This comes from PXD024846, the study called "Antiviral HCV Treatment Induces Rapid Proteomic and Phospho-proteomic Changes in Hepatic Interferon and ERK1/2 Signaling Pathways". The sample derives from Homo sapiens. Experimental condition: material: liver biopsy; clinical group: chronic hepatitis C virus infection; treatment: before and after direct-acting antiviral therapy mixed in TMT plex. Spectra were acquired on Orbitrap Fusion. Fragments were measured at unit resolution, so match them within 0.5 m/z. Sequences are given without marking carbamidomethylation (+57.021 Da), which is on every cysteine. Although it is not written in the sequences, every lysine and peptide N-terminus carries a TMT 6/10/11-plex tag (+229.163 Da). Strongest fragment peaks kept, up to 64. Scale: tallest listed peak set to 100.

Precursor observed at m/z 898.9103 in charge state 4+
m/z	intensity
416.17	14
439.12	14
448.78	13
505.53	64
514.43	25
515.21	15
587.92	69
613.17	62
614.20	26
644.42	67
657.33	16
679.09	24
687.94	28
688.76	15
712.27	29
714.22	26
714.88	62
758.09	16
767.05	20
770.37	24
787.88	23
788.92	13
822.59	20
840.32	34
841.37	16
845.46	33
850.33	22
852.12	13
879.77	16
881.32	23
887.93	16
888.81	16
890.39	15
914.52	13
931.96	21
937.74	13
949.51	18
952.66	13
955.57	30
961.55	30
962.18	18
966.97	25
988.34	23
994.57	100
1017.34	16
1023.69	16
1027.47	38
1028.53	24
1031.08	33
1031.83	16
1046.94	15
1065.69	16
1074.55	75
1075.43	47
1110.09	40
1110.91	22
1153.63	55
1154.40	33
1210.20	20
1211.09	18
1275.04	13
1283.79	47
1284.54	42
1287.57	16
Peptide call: DAPSGIGSIFLSASELEDGSEEM(ox)GQGAVSSS(ph)PR 75%; DAPSGIGSIFLSASELEDGSEEM(ox)GQGAVSS(ph)SPR 15%; DAPSGIGSIFLSASELEDGSEEM(ox)GQGAVS(ph)SSPR 10%
The peaks do not settle the modification site.
Protein: Interferon-induced protein with tetratricopeptide repeats 3 (IFIT3, O14879) | Position in protein: 448-480 | Taxon: Homo sapiens
What each peak is, assuming the first: y3 (439.12), y5 (613.17), y6 (712.27), y8 (840.32), y15^2 (787.88), y16^2 (845.46), y19^2 (1031.08), y21^2 (1110.09), y22^2 (1153.63), y23^2 (1210.20), y24^2 (1283.79), b2 (416.17), b5 (657.33), b6 (770.37), b8 (914.52), b9 (1027.47), b11 (1287.57), b16^2 (887.93), b17^2 (952.66), y20^2 or y11-H3PO4 (1074.55), y8 iso1 (841.37), b9 iso1 (1028.53)